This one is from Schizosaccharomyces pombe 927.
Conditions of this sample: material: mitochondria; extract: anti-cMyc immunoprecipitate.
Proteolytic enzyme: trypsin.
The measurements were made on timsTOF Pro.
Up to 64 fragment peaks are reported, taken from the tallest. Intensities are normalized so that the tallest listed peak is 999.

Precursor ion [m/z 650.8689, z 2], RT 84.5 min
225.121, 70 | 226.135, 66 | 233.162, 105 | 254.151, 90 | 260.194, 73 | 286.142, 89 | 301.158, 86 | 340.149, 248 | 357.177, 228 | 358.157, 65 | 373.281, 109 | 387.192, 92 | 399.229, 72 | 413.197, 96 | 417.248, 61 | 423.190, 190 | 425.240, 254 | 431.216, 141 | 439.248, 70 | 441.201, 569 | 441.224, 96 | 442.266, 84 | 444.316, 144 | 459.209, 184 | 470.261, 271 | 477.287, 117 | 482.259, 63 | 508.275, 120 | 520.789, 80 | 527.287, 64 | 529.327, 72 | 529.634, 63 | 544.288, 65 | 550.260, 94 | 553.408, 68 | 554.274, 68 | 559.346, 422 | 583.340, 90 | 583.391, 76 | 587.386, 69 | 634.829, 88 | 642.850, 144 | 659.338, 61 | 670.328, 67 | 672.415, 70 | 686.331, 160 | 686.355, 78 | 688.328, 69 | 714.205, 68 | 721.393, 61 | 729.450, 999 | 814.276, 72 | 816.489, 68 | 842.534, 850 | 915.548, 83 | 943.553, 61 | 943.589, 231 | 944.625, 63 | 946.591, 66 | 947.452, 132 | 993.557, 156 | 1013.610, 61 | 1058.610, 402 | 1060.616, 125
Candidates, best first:
#1 EIDTIGIDAIIK 99%
PTMs: none; Chemical formula: C58H101N13O20; Calculated mass: 1299.7286 Da; Mass error: -4.1 ppm; Cleavages seen: 8 of 11; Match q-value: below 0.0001; Measured neutral mass: 1299.723 Da
Peak assignments: 225.121 b2-H2O, 260.194 y2, 340.149 b3-H2O, 357.177 internal-GIDA, 358.157 b3, 373.281 y3, 431.216 a4, 441.201 b4-H2O, 444.316 y4, 459.209 b4, 559.346 y5, 729.450 y7, 842.534 y8, 943.589 y9, 1058.610 y10